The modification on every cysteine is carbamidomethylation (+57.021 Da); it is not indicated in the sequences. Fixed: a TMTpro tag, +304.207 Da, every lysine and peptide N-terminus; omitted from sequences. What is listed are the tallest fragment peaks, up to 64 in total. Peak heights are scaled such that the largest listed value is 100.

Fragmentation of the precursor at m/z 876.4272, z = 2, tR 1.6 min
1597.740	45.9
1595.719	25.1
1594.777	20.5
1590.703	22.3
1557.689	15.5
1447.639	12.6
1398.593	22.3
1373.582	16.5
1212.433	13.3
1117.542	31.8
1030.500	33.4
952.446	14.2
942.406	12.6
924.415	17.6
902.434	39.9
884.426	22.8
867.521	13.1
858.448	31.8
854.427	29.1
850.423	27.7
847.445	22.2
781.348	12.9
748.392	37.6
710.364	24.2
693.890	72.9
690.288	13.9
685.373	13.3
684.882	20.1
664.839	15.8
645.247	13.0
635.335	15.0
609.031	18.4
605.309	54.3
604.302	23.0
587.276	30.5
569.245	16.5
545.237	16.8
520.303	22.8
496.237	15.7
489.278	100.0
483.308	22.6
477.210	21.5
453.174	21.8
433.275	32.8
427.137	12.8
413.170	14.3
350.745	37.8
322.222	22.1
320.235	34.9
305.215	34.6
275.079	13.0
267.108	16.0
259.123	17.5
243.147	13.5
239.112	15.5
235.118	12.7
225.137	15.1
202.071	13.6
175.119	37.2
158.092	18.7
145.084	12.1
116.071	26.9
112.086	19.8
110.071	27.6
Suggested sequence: QSDSQPNSDNLSR [near certain]
Mods: only the fixed ones
Theoretical neutral mass: 1750.8407 Da
Precursor mass error: -0.5 ppm
Intensity explained: 32%
Cleavages seen: 8 of 12
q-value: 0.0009
Protein match: Pleckstrin homology domain-containing family A member 1 (PLEKHA1, Q9HB21)
Protein positions: 118-130
Precursor neutral mass: 1750.840 Da
Order not fixed by the main ion series: P6-S8, N10-S12
Fragment matches: 112.086 is immonium R-NH3, 158.092 is y1-NH3, 175.119 is y1, 305.215 is whole tag, 433.275 is b1, 489.278 is y4, 520.303 is b2, 587.276 is y5-NH3, 604.302 is y5, 635.335 is b3, 850.423 is b5, 884.426 is y8-H2O, 902.434 is y8, 1030.500 is y9, 1117.542 is y10

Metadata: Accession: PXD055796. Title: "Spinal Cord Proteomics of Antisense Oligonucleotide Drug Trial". Sample species: Homo sapiens. Cleaved with trypsin. MS/MS on Orbitrap Astral, fragmentation by HCD.